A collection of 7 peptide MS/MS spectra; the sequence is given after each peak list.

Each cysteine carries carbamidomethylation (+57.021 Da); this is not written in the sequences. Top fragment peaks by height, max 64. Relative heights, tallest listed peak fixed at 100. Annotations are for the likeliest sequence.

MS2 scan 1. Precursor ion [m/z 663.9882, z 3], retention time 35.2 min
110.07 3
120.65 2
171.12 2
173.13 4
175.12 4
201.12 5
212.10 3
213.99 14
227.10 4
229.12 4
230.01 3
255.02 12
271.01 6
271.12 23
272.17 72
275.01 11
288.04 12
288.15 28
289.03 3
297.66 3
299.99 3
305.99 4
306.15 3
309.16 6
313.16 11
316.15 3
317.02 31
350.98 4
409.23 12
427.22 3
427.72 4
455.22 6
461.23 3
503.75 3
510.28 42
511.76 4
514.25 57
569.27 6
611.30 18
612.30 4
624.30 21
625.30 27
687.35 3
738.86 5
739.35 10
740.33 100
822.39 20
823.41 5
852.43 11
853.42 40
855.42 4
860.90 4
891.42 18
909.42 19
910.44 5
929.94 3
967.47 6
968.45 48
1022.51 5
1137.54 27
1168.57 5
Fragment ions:
175.12: y1
272.17: y2
409.23: y3
510.28: y4
625.30: y5
313.16: y5^2+
740.33: y6
853.42: y7
427.22: y7^2+
968.45: y8
1168.57: y10
738.86: y13^2+
288.15: b2
514.25: b4
611.30: b5
306.15: b5^2+
822.39: b7
909.42: b8
455.22: b8^2+
1022.51: b9
511.76: b9^2+
1137.54: b10
569.27: b10^2+
271.12: b2-NH3
891.42: b8-H2O
173.13: int(SL-CO)
201.12: int(SL)
212.10: int(PN)
227.10: int(PE)
229.12: int(LD)
309.16: int(PPN)
316.15: int(SLD)
624.30: int(PPNSLD)
110.07: H immonium
Interpretation: MRPEPPNSLDLN(deam)DTHPR (0.99)
Molecular formula: C83H132N26O29S
Monoisotopic mass: 1988.9374 Da

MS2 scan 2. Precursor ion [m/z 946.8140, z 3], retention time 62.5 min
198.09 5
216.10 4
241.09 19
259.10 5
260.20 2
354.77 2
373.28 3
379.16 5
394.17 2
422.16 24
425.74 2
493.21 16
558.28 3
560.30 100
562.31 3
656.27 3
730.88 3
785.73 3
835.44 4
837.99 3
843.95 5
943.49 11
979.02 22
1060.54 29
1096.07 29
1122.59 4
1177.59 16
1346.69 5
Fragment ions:
260.20: y2
373.28: y3
1122.59: y10
1346.69: y12
843.95: y15^2+
943.49: y17^2+
979.02: y18^2+
1060.54: y19^2+
1096.07: y20^2+
1177.59: y21^2+
835.44: y15-NH3^2+
379.16: int(SQY)
Interpretation: (ac)-VKSQYAYAAQNLLSHHDSHSSVILK (0.90)
Molecular formula: C126H196N36O39
Monoisotopic mass: 2837.4460 Da

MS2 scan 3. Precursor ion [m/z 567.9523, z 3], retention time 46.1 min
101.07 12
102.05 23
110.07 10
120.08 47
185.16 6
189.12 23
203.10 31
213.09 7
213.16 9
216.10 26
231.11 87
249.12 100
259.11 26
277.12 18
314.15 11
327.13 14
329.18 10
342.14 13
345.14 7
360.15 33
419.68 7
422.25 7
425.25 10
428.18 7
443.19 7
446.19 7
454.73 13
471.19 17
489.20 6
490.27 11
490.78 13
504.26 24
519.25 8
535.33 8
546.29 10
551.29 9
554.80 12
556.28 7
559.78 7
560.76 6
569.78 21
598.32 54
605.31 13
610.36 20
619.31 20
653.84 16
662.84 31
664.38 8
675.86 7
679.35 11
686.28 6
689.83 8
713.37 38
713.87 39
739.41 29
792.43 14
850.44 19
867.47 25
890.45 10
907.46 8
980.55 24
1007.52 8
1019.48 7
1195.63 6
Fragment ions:
189.12: y2
425.25: y4
610.36: y6
739.41: y7
867.47: y8
980.55: y9
490.78: y9^2+
1195.63: y11
598.32: y11^2+
662.84: y12^2+
713.37: y13^2+
277.12: b2
850.44: y8-NH3
546.29: y10-NH3^2+
653.84: y12-H2O^2+
259.11: b2-H2O
360.15: b3-H2O
489.20: b4-H2O
102.05: a1
249.12: a2
185.16: int(VI-CO)
213.16: int(VI)
216.10: int(SQ)
327.13: int(ESQ-H2O)
329.18: int(SQL)
345.14: int(ESQ)
422.25: int(GKHV)
446.19: int(TESQ)
101.07: Q immonium
110.07: H immonium
120.08: F immonium
713.87: y13^2+ 13C
Interpretation: EFTESQLQEGKHVIG (0.99)
Molecular formula: C74H116N20O26
Monoisotopic mass: 1700.8370 Da

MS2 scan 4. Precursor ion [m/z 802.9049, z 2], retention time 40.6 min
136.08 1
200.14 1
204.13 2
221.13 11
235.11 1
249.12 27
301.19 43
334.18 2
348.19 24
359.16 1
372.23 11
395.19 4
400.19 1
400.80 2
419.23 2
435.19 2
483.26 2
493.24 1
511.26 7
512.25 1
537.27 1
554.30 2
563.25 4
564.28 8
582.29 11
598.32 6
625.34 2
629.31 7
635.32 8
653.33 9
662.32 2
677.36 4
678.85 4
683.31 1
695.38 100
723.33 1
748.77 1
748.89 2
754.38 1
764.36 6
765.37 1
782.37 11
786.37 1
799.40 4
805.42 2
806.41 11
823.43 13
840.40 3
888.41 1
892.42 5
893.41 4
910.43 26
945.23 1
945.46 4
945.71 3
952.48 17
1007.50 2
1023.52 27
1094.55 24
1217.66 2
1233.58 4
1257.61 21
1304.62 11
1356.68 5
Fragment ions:
204.13: y2
301.19: y3
372.23: y4
598.32: y6
695.38: y7
823.43: y8
952.48: y9
1023.52: y10
1094.55: y11
1257.61: y12
629.31: y12^2+
1356.68: y13
678.85: y13^2+
249.12: b2
348.19: b3
511.26: b4
582.29: b5
653.33: b6
782.37: b7
910.43: b8
1233.58: b11
1304.62: b12
483.26: y5-H2O
677.36: y7-H2O
805.42: y8-H2O
806.41: y8-NH3
493.24: b4-H2O
564.28: b5-H2O
635.32: b6-H2O
764.36: b7-H2O
892.42: b8-H2O
893.41: b8-NH3
221.13: a2
554.30: a5
625.34: a6
754.38: a7
235.11: int(YA)
334.18: int(VYA)
395.19: int(PPEA)
400.19: int(AAEQ)
435.19: int(YAAE)
136.08: Y immonium
Interpretation: TFVYAAEQPPEAPGK (0.99)
Molecular formula: C74H109N17O23
Monoisotopic mass: 1603.7882 Da

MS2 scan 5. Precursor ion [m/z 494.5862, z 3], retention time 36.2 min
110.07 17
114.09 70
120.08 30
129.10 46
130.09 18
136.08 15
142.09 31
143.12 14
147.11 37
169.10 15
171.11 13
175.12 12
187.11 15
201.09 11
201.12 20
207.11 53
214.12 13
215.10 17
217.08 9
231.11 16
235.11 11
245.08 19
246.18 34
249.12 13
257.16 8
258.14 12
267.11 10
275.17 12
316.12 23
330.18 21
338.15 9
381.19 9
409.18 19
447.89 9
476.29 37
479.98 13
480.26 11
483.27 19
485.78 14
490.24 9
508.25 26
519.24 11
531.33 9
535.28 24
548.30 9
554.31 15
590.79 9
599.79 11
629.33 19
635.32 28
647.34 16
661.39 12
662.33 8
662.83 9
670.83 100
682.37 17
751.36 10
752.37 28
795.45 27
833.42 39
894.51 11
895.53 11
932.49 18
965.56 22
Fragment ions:
147.11: y1
275.17: y2
519.24: y4
647.34: y5
833.42: y6
932.49: y7
535.28: y8^2+
599.79: y9^2+
635.32: y10^2+
670.83: y11^2+
142.09: b1
129.10: y1-H2O
130.09: y1-NH3
257.16: y2-H2O
258.14: y2-NH3
629.33: y5-H2O
590.79: y9-H2O^2+
114.09: a1
338.15: int(AEH)
409.18: int(AAEH)
110.07: H immonium
Interpretation: (ac)-VAAEHVWKDEQK (0.99)
Molecular formula: C66H100N18O21
Monoisotopic mass: 1480.7310 Da

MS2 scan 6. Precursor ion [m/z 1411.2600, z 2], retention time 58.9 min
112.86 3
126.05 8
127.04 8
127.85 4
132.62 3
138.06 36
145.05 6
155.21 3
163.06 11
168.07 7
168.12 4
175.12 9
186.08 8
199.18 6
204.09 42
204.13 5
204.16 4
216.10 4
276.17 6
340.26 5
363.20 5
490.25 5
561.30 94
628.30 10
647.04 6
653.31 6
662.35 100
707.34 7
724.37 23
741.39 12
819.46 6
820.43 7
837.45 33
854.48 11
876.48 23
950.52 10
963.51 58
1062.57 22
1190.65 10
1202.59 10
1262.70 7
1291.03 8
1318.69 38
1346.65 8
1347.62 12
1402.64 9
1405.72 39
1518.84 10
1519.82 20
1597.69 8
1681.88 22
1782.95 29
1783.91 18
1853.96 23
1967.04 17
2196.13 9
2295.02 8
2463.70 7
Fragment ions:
175.12: y1
276.17: y2
363.20: y3
561.30: y5
662.35: y6
876.48: y8
963.51: y9
1062.57: y10
1190.65: y11
1318.69: y13
1405.72: y14
1518.84: y15
1681.88: y16
1782.95: y17
1853.96: y18
1967.04: y19
741.39: b7
854.48: b8
724.37: b7-NH3
837.45: b8-NH3
950.52: b9-NH3
199.18: a2
216.10: int(SQ)
Interpretation: LIANSQNILATYLSGAQVSTITPTSTR isolated at M+1 (0.90)
Molecular formula: C122H206N34O42
Monoisotopic mass: 2819.5029 Da

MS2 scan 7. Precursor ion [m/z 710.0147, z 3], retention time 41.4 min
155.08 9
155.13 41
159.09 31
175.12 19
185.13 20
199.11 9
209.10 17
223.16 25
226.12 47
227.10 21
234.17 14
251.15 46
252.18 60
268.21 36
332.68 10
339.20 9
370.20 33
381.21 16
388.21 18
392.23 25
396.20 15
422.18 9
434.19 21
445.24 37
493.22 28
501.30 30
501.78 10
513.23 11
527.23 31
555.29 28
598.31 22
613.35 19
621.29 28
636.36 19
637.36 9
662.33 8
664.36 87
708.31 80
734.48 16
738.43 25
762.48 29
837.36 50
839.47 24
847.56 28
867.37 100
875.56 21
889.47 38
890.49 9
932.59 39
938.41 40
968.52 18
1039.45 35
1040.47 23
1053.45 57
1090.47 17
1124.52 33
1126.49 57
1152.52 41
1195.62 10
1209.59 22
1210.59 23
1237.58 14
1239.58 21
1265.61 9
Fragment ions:
175.12: y1
422.18: y3
493.22: y4
621.29: y5
708.31: y6
837.36: y7
938.41: y8
1039.45: y9
1126.49: y10
1239.58: y11
251.15: b2
388.21: b3
501.30: b4
664.36: b5
332.68: b5^2+
381.21: b6^2+
889.47: b7
445.24: b7^2+
501.78: b8^2+
370.20: b3-H2O
223.16: a2
636.36: a5
339.20: int(PQL)
Interpretation: HLHIYPQLSTTESQASCR (0.99)
Molecular formula: C90H142N28O30S
Monoisotopic mass: 2127.0167 Da

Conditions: The biological source of the sample is Homo sapiens. Tandem mass spectra were obtained by HCD.